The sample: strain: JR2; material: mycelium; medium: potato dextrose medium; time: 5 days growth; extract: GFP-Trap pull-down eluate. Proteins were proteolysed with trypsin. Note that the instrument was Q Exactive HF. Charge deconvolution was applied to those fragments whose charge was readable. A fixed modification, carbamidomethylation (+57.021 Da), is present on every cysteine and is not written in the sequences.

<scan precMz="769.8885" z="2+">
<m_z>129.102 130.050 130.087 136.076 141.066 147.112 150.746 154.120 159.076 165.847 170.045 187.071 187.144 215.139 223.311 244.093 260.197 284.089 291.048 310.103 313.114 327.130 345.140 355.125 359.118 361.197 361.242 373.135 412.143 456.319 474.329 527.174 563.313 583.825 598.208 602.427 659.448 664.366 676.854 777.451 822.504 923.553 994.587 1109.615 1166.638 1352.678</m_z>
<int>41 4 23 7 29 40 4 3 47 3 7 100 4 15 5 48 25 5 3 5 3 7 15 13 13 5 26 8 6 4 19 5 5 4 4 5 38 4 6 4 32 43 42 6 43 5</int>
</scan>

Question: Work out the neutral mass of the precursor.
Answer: It comes to 1537.762 Da, via (m/z − 1.00728) × 2.

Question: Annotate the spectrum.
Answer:
mz,ion
187.071,b2
244.093,b3
159.076,a2
923.553,y8
1166.638,y11
994.587,y9
129.102,y1-H2O
147.112,y1
659.448,y6
822.504,y7
361.242,y3
260.197,y2
130.087,y1-NH3
474.329,y4
215.139,internal LT
345.140,a4
359.118,internal GEGD
355.125,b4-H2O
373.135,b4
136.076,imm. Y
676.854,y13++
1109.615,y10
412.143,b5-H2O
527.174,b6-H2O
602.427,y5
187.144,internal LT-CO
583.825,y11++
598.208,b7-H2O
456.319,y4-H2O

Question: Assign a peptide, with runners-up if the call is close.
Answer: GEGEGDATYGKLTLK
Estimated probability: 0.99